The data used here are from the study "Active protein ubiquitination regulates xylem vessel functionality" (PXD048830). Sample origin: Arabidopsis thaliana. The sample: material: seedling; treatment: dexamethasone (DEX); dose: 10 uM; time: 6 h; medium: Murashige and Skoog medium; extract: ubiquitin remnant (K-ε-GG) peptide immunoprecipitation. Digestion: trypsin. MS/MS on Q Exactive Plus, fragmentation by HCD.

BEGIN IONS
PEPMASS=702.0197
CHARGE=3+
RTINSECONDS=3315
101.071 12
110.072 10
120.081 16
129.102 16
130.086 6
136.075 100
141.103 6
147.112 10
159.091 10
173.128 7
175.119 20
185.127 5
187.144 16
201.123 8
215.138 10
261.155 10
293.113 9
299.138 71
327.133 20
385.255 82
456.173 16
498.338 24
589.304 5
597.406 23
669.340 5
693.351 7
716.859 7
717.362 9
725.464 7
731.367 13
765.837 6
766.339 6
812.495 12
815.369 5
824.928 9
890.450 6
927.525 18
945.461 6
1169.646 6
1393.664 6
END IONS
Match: YYEYSTQK[GG]DSQVIPIR - 0.99
Mods: a diglycine remnant of ubiquitin on K8
Formula: C94H142N24O31
Mass error: +4.7 ppm
Cleavages seen: 9 of 15
Neutral mass: 2103.037 Da
Order not fixed by the main ion series: Y4-K8, P14-I15
Fragment matches:
  101.071 immonium Q
  136.075 immonium Y
  175.119 y1
  293.113 int. YE
  299.138 a2
  327.133 b2
  385.255 y3
  456.173 b3
  498.338 y4
  597.406 y5
  725.464 y6
  812.495 y7
  824.928 y13^2
  927.525 y8